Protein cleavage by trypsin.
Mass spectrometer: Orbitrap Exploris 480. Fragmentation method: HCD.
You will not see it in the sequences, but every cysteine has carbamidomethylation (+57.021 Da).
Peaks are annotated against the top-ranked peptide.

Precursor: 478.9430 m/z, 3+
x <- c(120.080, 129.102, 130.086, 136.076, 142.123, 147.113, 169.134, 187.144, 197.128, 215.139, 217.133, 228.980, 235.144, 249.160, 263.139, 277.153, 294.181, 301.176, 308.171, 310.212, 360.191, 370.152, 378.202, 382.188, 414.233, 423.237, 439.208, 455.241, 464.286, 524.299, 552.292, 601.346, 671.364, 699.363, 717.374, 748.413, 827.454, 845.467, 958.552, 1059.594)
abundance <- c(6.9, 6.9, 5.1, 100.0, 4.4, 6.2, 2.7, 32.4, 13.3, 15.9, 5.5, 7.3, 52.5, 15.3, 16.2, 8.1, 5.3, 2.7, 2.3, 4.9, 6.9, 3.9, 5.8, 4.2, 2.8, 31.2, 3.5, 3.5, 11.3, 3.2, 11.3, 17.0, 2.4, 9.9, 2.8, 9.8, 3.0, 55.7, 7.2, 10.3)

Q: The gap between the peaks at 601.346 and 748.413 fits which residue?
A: For a gap of 147.067, the match is phenylalanine (F), with residue mass 147.068.

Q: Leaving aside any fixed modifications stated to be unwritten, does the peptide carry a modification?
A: Negative.

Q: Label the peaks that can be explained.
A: imm F = 120.08, y1-H2O+ = 129.10, y1-NH3+ = 130.09, imm Y = 136.08, y1+ = 147.11, internal LT-CO = 187.14, internal LT-H2O = 197.13, internal LT = 215.14, a2+ = 235.14, b2+ = 263.14, y2-NH3+ = 277.15, y2+ = 294.18, y5++ = 301.18, internal HGL = 308.17, internal YLT-H2O = 360.19, internal YLT = 378.20, internal PFH = 382.19, y7++ = 423.24, internal PFHG = 439.21, internal FHGL = 455.24, y4+ = 464.29, internal PFHGL = 552.29, y5+ = 601.35, internal PFHGLF = 699.36, y6+ = 748.41, y7+ = 845.47, y8+ = 958.55, y9+ = 1059.59

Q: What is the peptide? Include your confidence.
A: VYLTLPFHGLFK, probability 0.99

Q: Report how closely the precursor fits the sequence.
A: The expected m/z is 478.9430, making the error 0.0 ppm.

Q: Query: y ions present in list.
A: y1, y2, y4, y5, y6, y7, y8 and y9.

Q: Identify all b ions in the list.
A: b2.